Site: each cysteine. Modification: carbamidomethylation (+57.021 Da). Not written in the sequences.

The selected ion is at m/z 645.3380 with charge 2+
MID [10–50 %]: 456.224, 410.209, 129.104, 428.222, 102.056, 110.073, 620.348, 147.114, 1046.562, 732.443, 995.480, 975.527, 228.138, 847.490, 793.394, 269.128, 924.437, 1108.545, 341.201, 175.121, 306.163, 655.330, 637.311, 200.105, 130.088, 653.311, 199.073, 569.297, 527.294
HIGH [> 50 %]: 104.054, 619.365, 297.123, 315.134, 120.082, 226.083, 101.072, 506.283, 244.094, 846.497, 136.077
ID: ENAENILTVMR [99%]
Elemental formula: C53H92N16O19S
Monoisotopic mass: 1288.6445 Da
Matched intensity: 52%
Source protein: Leucine-rich PPR motif-containing protein, mitochondrial (LRPPRC, P42704)
Residues: 249-259
Organism: Homo sapiens
Precursor neutral mass: 1288.661 Da
Peptide ends: one end was not made by the enzyme
Order not fixed by the main ion series: E1-N2, T8-V9
Annotated peaks:
y(1) +R: 175.121
y(2) +M: 306.163
y(4) +TV: 506.283
y(5) +L: 619.365
y(6) +I: 732.443
y(7) +N: 846.497
y(8) +E: 975.527
y(9) +A: 1046.562
b(2) +EN: 244.094
b(3) +A: 315.134
b(2)-H2O: 226.083
b(3)-H2O: 297.123
a(1): 102.056
internal-NI: 228.138
internal-AENI: 428.222
imm(M): 104.054

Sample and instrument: Sampled organism(s): Homo sapiens. Sample conditions: strain: HK-2; material: cells; treatment: sodium oxalate. Cleavage enzyme: trypsin. MS instrument: Q Exactive | fragmentation: HCD.